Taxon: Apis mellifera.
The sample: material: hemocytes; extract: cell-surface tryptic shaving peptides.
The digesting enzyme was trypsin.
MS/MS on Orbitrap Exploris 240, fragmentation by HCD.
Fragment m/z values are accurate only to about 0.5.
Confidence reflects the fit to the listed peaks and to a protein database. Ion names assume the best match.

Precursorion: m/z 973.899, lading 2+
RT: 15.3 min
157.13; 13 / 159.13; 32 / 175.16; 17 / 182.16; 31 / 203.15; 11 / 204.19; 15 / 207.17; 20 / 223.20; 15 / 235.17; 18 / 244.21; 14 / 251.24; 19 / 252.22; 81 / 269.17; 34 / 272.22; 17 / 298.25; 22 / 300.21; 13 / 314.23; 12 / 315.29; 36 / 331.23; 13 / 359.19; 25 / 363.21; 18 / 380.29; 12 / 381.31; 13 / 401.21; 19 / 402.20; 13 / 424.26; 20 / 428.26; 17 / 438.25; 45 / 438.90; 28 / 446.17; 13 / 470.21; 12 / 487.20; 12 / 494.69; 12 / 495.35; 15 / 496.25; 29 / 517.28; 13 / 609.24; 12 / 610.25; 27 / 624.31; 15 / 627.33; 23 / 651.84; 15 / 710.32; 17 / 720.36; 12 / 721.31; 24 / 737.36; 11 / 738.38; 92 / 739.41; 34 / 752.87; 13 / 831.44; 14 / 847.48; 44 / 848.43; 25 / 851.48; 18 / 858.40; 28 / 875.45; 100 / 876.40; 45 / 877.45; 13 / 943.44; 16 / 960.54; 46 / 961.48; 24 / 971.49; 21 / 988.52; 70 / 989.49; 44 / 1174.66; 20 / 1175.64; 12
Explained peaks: {"182.16": "y1", "269.17": "y2", "252.22": "b2", "381.31": "b3", "496.25": "b4", "610.25": "b5", "738.38": "b6", "875.45": "b7", "988.52": "b8", "1174.66": "b9", "627.33": "y6-H2O", "235.17": "b2-NH3", "363.21": "b3-H2O", "720.36": "b6-H2O", "721.31": "b6-NH3", "858.40": "b7-NH3", "971.49": "b8-NH3", "710.32": "a6", "159.13": "imm(W)", "739.41": "b6 13C", "876.40": "b7 13C", "989.49": "b8 13C", "1175.64": "b9 13C"}
Putative IDs:
  HNEDNQHIWQSDSSSY | near certain, 99%
PTMs: none | Intensity explained: 52% | From protein: Heat shock protein 83 (412150, A0A7M7R608) | Neutral mass: 1945.783 Da | Specificity: one end was not made by the enzyme | Order not shown by the fragments: H1-N2, Q10-S14